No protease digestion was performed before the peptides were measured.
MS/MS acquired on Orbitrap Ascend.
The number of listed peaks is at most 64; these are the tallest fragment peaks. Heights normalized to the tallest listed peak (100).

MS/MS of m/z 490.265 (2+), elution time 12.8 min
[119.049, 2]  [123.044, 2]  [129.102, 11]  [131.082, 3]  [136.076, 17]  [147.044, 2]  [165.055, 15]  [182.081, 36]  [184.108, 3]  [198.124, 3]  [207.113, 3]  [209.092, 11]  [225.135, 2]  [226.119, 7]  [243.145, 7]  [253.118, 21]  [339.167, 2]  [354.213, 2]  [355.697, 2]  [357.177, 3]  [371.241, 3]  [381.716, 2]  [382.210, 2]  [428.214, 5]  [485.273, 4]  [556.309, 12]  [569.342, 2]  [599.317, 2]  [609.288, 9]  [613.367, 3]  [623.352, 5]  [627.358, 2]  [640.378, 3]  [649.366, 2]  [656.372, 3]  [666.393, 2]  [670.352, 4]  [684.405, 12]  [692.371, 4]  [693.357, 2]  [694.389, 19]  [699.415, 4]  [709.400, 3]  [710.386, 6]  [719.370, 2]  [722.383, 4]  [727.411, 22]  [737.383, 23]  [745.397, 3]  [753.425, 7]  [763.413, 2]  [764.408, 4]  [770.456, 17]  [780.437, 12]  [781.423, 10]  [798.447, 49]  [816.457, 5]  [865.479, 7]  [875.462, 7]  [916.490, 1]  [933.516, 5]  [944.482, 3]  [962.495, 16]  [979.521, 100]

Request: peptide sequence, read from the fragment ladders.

At charge 2+, a precursor m/z of 490.265 gives a neutral mass of 978.515 Da.

y series, read from the C-terminus, starting from water plus a proton (19.018):
y1 182.081: +163.063 = Y
y2 253.118: +71.037 = A
y(n) 609.288: +356.170 = a gap (residues unknown)
y(n) 737.383: +128.095 = K
y(n) 865.479: +128.096 = K
How far from the last y ion to MH+? 114.04 = N

b ions read from the N-terminal end; the starting point is a proton (1.007):
b2 243.145: +242.138 = possibly E + L/I, or K + N (order not shown)
b3 371.241: +128.096 = K
b5 569.342: +198.101 = possibly P + T (order not shown)
b6 656.372: +87.030 = S
b7 727.411: +71.039 = A
b8 798.447: +71.036 = A
Step from the last b ion to MH+ less water: 163.07 = Y

Reading, N- to C-terminus: NKK[198.101 Da]SAAY (unresolved stretches are given as masses).

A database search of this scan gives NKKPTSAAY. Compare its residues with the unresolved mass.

PT weighs 198.100, for the gap of 198.101.
The peptide's calculated mass is 978.513 Da.

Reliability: secure, 99%
Interpreted peaks: 979.521 precursor; 798.447 b8; 182.081 y1; 737.383 y7; 727.411 b7; 253.118 y2; 770.456 a8; 136.076 immonium Y; 780.437 b8-H2O; 781.423 b8-NH3; 609.288 y6; 226.119 b2-NH3; 243.145 b2; 865.479 y8; 710.386 b7-NH3; 428.214 PTSAA internal; 699.415 a7; 709.400 b7-H2O; 357.177 PTSA internal; 371.241 b3; 656.372 b6; 719.370 y7-H2O; 225.135 b2-H2O; 354.213 b3-NH3; 569.342 b5; 355.697 b7-NH3^2